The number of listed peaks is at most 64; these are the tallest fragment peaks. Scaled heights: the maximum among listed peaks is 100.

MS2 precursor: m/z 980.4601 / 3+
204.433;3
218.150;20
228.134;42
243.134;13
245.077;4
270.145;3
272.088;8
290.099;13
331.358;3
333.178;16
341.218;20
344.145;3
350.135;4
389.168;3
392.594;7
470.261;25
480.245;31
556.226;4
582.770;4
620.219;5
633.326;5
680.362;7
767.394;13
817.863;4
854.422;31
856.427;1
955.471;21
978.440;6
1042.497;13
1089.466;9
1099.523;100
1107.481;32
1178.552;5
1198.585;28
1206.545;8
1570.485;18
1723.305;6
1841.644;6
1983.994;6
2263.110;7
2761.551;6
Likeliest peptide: [+57.0215]-GILEYTEDEVVSSDFVGSTSSSIFDAK
Reliability: 0.70
Peak labels: 218.150 -> y2 | 228.134 -> b2 | 243.134 -> int(LE) | 245.077 -> int(ED) | 272.088 -> int(SSD-H2O) | 290.099 -> int(SSD) | 333.178 -> y3 | 341.218 -> b3 | 344.145 -> int(DEV) | 350.135 -> int(SDF) | 389.168 -> int(VSSD) | 470.261 -> b4 | 480.245 -> y4 | 633.326 -> b5 | 680.362 -> y6 | 767.394 -> y7 | 854.422 -> y8 | 955.471 -> y9 | 978.440 -> b8 | 1042.497 -> y10 | 1089.466 -> b9-H2O | 1099.523 -> y11 | 1107.481 -> b9 | 1178.552 -> a10 | 1198.585 -> y12 | 1206.545 -> b10

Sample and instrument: Source species: Schistosoma mansoni. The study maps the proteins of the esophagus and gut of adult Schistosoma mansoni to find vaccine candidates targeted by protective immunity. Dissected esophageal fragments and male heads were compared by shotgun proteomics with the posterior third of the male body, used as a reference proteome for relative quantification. Experimental condition: material: esophageal fragment; time: adult, 45 days after mouse infection. Digestion enzyme: trypsin.